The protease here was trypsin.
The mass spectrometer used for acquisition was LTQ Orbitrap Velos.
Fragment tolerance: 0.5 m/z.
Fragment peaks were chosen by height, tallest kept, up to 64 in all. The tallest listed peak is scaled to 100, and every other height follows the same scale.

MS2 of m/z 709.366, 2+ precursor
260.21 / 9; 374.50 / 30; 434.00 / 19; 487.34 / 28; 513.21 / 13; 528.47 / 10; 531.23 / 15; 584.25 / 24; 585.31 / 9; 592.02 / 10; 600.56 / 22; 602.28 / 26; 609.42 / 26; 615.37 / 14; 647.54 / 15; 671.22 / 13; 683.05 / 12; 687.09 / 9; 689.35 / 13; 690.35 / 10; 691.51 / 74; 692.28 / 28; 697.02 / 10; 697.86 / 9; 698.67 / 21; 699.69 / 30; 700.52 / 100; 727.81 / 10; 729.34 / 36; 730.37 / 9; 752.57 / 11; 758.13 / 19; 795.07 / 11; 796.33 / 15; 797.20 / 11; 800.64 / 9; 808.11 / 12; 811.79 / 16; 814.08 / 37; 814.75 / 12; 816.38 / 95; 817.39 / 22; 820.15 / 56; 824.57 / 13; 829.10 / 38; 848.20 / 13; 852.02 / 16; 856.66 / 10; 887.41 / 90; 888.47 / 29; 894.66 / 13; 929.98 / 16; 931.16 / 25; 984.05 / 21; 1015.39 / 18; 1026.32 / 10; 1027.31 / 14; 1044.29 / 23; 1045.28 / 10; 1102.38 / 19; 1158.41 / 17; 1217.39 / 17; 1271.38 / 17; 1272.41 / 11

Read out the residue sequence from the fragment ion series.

Precursor m/z = 709.366, charge = 2+, neutral mass = 1416.717 Da.

We read the y series from the C-terminus, starting from water plus a proton (19.018):
y2 260.21: +241.19 = a gap (could be K/Q + L/I, in either order)
y3 374.50: +114.29 = N
y4 487.34: +112.84 = L/I
y5 615.37: +128.03 = K/Q
y6 729.34: +113.97 = N
y7 816.38: +87.04 = S
y8 887.41: +71.03 = A
y9 1015.39: +127.98 = K/Q
y10 1102.38: +86.99 = S
y11 1217.39: +115.01 = D
From the last y ion to the intact peptide (MH+): 200.33 = a gap (could be A + E, or L/I + S, or T + V, in either order)

b ladder (N-terminus first), start = proton (1.007):
b ion 531.23: +530.22 = a gap, not read here
b ion 602.28: +71.05 = A
b ion 689.35: +87.07 = S
b ion 931.16: +241.81 = a gap (could be E + L/I, or K/Q + N, in either order)
b ion 1044.29: +113.13 = L/I
b ion 1158.41: +114.12 = N
b ion 1271.38: +112.97 = L/I
(MH+ - H2O) less the final b ion: 128.33 = K/Q

What the steps support is [200.33]DS(K/Q)ASN(K/Q)LNL(K/Q); they leave the rest open. Leu and Ile weigh the same, so both are written L.

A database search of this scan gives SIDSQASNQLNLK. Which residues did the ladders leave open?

SI accounts for the 200.33 gap (calc. 200.116).
Its calculated mass is 1416.721 Da, and the precursor gives 1416.717.

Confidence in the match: confident, 99%
Matched peaks: 260.21 y2; 374.50 y3; 487.34 y4; 513.21 b5-18; 531.23 b5; 584.25 b6-18; 585.31 b6-18 iso1; 602.28 b6; 609.42 y11^2+; 615.37 y5; 671.22 b7-18; 689.35 b7; 700.52 parent-18^2+; 729.34 y6; 730.37 y6 iso1; 816.38 y7; 817.39 y7 iso1; 887.41 y8; 888.47 y8 iso1; 931.16 b9; 1015.39 y9; 1026.32 b10-18; 1027.31 b10-17; 1044.29 b10; 1045.28 b10 iso1; 1102.38 y10; 1158.41 b11; 1217.39 y11; 1271.38 b12; 1272.41 b12 iso1